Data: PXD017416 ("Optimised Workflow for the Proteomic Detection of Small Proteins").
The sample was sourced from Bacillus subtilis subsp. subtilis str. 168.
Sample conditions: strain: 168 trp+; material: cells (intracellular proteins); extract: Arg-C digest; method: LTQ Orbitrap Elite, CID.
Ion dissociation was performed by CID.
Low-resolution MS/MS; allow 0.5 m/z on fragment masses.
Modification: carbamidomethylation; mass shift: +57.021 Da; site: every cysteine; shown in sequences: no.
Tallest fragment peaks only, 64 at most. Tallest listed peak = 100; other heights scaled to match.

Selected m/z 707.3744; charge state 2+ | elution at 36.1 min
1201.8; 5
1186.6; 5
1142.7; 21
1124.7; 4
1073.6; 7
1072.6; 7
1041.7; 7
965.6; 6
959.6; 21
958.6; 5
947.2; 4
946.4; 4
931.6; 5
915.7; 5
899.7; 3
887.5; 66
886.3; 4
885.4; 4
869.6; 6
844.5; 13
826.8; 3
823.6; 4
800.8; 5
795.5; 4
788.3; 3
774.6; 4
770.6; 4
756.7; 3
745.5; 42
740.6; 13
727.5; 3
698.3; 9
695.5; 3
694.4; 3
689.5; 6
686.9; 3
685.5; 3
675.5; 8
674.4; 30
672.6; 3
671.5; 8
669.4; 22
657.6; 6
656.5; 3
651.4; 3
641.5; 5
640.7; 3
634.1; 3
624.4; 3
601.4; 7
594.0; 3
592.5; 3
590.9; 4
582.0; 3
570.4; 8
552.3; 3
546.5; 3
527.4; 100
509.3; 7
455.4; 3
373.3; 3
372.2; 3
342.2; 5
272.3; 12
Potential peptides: {"VLELDVAM[Oxidation]PGTPR": "confident"}
Modified residues: oxidation on M8; Calculated mass: 1412.7334 Da; Precursor error: +0.6 ppm; Bond coverage: 9 of 12; From protein: Organic hydroperoxide resistance protein OhrA (ohrA, O34762); Taxon: Bacillus subtilis
Peaks accounted for:
1201.8; 5 "y11"
1186.6; 5 "unassigned"
1142.7; 21 "b11"
1124.7; 4 "b11-H2O"
1073.6; 7 "unassigned"
1072.6; 7 "y10"
1041.7; 7 "b10"
965.6; 6 "unassigned"
959.6; 21 "y9"
958.6; 5 "unassigned"
947.2; 4 "unassigned"
946.4; 4 "unassigned"
931.6; 5 "unassigned"
915.7; 5 "unassigned"
899.7; 3 "unassigned"
887.5; 66 "b8"
886.3; 4 "unassigned"
885.4; 4 "unassigned"
869.6; 6 "b8-H2O"
844.5; 13 "y8"
826.8; 3 "unassigned"
823.6; 4 "unassigned"
800.8; 5 "unassigned"
795.5; 4 "unassigned"
788.3; 3 "unassigned"
774.6; 4 "unassigned"
770.6; 4 "unassigned"
756.7; 3 "unassigned"
745.5; 42 "y7"
740.6; 13 "b7"
727.5; 3 "y7-H2O"
698.3; 9 "precursor-H2O^2"
695.5; 3 "unassigned"
694.4; 3 "unassigned"
689.5; 6 "unassigned"
686.9; 3 "unassigned"
685.5; 3 "unassigned"
675.5; 8 "y6 isotope"
674.4; 30 "y6"
672.6; 3 "unassigned"
671.5; 8 "unassigned"
669.4; 22 "b6"
657.6; 6 "unassigned"
656.5; 3 "y6-H2O"
651.4; 3 "b6-H2O"
641.5; 5 "a6"
640.7; 3 "unassigned"
634.1; 3 "unassigned"
624.4; 3 "unassigned"
601.4; 7 "y11^2"
594.0; 3 "unassigned"
592.5; 3 "unassigned"
590.9; 4 "unassigned"
582.0; 3 "unassigned"
570.4; 8 "b5"
552.3; 3 "b5-H2O"
546.5; 3 "unassigned"
527.4; 100 "y5"
509.3; 7 "y5-H2O"
455.4; 3 "b4"
373.3; 3 "y3"
372.2; 3 "unassigned"
342.2; 5 "b3"
272.3; 12 "y2"